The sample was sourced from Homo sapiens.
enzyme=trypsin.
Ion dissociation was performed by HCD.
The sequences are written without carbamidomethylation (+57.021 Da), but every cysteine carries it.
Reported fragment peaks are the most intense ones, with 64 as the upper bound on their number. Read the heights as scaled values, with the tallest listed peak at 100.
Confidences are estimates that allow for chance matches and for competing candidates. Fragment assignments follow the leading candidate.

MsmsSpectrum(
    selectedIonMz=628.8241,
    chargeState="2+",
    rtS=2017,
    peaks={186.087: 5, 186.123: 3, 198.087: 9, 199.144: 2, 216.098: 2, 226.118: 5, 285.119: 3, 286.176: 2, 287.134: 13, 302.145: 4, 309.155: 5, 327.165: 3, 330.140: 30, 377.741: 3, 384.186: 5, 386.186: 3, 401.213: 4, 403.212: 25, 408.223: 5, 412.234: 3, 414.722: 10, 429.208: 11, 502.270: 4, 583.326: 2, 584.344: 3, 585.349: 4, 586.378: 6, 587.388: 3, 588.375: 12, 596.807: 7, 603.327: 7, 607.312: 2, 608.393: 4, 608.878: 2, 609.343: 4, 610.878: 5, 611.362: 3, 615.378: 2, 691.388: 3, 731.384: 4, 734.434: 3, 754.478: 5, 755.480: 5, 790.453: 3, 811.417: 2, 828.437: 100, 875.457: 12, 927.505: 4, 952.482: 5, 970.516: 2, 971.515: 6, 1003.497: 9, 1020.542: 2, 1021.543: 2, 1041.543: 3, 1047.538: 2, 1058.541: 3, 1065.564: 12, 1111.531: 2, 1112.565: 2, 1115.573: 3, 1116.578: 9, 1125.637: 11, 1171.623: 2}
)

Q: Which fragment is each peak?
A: 403.21: y3 | 603.33: y5 | 731.38: y6 | 828.44: y7 | 414.72: y7++ | 927.51: y8 | 1041.54: y9 | 216.10: b2 | 330.14: b3 | 429.21: b4 | 386.19: y3-NH3 | 811.42: y7-NH3 | 198.09: b2-H2O | 302.15: a3 | 401.21: a4 | 186.09: AN internal | 226.12: PQ internal | 309.16: PQT-H2O internal | 327.17: PQT internal

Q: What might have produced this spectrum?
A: [+43.0058]-TANVPQTVPMR [99%]

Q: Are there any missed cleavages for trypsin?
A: There are none.